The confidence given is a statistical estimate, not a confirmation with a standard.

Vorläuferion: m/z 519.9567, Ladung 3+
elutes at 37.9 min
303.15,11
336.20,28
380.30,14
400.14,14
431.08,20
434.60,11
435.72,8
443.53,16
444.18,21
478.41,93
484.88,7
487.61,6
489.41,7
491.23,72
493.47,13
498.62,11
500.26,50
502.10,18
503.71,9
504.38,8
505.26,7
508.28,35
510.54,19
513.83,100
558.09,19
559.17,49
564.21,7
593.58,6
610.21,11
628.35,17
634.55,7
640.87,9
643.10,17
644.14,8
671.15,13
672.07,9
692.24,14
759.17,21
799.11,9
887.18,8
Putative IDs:
- [+229.1629]-EQALQSLQQQR (0.99)
Mods: a TMT 6/10/11-plex tag on the N-terminus
Elemental formula: C62[13C]4H113N20[15N]O22
Monoisotopic mass: 1556.8474 Da
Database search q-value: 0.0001
Protein match: Early endosome antigen 1 (Eea1, Q8BL66)
Observed mass: 1556.848 Da
Assigned peaks: [(303.15, "y2"), (380.30, "y6++"), (400.14, "b5++"), (431.08, "y3"), (434.60, "b6-H2O++"), (443.53, "b6++"), (491.23, "b7-H2O++"), (500.26, "b7++"), (513.83, "prec-H2O+++"), (558.09, "b3"), (559.17, "y4"), (564.21, "b8++"), (628.35, "b9++"), (671.15, "b4"), (692.24, "b10++"), (759.17, "y6"), (799.11, "b5"), (887.18, "y7")]

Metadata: The sample was obtained from Mus musculus. Digestion: trypsin. Tandem mass spectra were obtained by CID. Low-resolution MS/MS; allow 0.5 m/z on fragment masses.